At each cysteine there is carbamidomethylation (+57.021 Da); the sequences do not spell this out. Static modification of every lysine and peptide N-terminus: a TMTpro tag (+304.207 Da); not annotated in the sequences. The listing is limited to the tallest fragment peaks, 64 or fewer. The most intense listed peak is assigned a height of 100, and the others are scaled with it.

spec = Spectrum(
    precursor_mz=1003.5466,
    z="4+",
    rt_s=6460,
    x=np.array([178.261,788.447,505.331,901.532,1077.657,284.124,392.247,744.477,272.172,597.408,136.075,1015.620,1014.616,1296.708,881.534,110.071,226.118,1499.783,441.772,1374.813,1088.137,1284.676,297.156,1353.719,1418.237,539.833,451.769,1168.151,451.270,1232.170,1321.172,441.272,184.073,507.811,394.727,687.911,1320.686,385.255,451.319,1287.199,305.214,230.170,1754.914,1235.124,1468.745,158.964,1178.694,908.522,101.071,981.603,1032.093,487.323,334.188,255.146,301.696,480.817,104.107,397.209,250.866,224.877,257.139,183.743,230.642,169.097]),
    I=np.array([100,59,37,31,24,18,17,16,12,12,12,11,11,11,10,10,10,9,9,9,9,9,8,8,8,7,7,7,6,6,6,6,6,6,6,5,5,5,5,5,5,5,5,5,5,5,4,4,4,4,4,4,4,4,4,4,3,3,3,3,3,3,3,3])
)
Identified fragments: imm(Q) 101.071; imm(H) 110.071; imm(Y) 136.075; internal PA 169.097; internal PQ 226.118; y2-NH3 255.146; y2 272.172; internal PAD 284.124; internal APQ 297.156; tag ion 305.214; internal PVH 334.188; y3 385.255; b1 392.247; internal LPAD 397.209; y7^2 441.272; b2-H2O 487.323; b2 505.331; y5 597.408; y6 744.477; b5 788.447; y7 881.534; b6 901.532; b7 1014.616; b7 isotope 1015.620; y9 1077.657; y22-NH3^2 1287.199
ID: SLPADILYEDQQCLVFRDVAPQAPVHFLVIPR
How sure: 0.90
Could also be: none found
Mass error: +4.0 ppm
Bonds covered: 11 of 31
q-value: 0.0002
Observed mass: 4010.157 Da

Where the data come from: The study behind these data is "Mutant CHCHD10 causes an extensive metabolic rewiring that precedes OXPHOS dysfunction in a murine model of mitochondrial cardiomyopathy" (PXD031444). The sample was obtained from Mus musculus. Sample details: material: heart. Peptides were produced with trypsin as the protease. The instrument was Orbitrap Fusion Lumos, and the fragmentation method was HCD.